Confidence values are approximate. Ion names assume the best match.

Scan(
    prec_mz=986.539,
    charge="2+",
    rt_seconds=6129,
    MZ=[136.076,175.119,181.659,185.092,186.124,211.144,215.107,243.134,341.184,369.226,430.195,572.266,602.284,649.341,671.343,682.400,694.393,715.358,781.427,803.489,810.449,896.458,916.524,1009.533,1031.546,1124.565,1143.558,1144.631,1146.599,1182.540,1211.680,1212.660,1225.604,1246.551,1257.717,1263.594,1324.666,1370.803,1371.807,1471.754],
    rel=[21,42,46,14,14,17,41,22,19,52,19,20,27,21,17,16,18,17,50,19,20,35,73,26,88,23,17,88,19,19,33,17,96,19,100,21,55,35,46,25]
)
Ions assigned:
| m/z | ion |
|---|---|
| 175.12 | y1 |
| 916.52 | y10 |
| 1031.55 | y11 |
| 1144.63 | y12 |
| 1257.72 | y13 |
| 1370.80 | y14 |
| 430.20 | b5 |
| 602.28 | b7 |
| 715.36 | b8 |
| 810.45 | b9-H2O |
| 1371.81 | y14 13C |
Possible sequences:
1. GLGSDTAILLDGGGSSAIVLR [strong, 90%]
Modifications: none
Formula: C84H146N24O30
Calculated monoisotopic mass: 1971.0637 Da
Bonds covered: 7 of 20
Source protein: Possible lipoprotein LprO (lprO, O07423)
Position in protein: 311-331
Species: Mycobacterium tuberculosis
Observed mass: 1971.063 Da
Stretches of unproven order: G1-D5, T6-A7, G12-L20

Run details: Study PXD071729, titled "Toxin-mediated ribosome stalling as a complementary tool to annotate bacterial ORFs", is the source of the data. The sample analysed here came from Mycobacterium tuberculosis H37Rv. The digest was prepared with trypsin. Mass spectrometer used: Orbitrap Eclipse.